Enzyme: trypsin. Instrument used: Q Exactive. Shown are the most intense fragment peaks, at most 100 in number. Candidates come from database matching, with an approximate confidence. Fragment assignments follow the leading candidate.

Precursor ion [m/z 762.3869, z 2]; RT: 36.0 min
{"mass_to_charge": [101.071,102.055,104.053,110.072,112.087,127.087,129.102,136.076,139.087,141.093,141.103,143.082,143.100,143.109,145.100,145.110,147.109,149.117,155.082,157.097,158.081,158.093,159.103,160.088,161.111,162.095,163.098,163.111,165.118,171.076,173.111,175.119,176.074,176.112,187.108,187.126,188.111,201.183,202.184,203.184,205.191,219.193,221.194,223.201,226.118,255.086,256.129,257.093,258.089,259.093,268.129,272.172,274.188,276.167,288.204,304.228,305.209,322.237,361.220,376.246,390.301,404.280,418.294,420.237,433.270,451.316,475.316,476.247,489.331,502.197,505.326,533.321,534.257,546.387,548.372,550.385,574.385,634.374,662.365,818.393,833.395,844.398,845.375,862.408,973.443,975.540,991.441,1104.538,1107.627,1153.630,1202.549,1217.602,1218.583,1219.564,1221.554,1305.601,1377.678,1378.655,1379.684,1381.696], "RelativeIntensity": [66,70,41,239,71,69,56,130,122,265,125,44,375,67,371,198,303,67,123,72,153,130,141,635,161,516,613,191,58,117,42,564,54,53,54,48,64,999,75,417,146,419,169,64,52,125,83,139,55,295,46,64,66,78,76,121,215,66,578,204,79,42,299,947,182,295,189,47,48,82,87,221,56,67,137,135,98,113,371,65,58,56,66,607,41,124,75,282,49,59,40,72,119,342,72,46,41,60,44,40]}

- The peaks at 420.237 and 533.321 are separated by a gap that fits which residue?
  The observed gap, 113.084, agrees with the residue mass of leucine or isoleucine (L/I), 113.084.

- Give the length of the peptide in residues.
  A total of 11 residues.

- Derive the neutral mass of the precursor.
  1522.759 Da; that is (m/z − 1.00728) times 2.

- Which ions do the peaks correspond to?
  y(1) +R	175.119
y(2) +V	274.188
y(3) +S	361.220
y(4) +D	476.247
y(8)	862.408
y(9) +E	991.441
y(10) +L	1104.538
b(1) +[+304.2054]-D	420.237
b(2) +L	533.321
b(3) +E	662.365
y(1)-NH3	158.093
y(8)-H2O	844.398
y(8)-NH3	845.375
y(9)-H2O	973.443
a(2)	505.326
a(3)	634.374
int(PGT)	256.129
int(PGTMD)	502.197
Imm-E	102.055
Imm-M	104.053
Imm-R-NH3	112.087

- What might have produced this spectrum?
  [+304.2054]-DLEPGTMDSVR
Estimated probability: 99%

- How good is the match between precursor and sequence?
  That is an error of -0.8 ppm, since the calculated m/z is 762.3875.

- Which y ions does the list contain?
  y1, y2, y3, y4, y8, y9 and y10.

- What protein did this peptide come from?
  Tubulin beta-3 chain (TUBB3, Q13509), residues 67 to 77 (other genes whose proteins hold it: 7).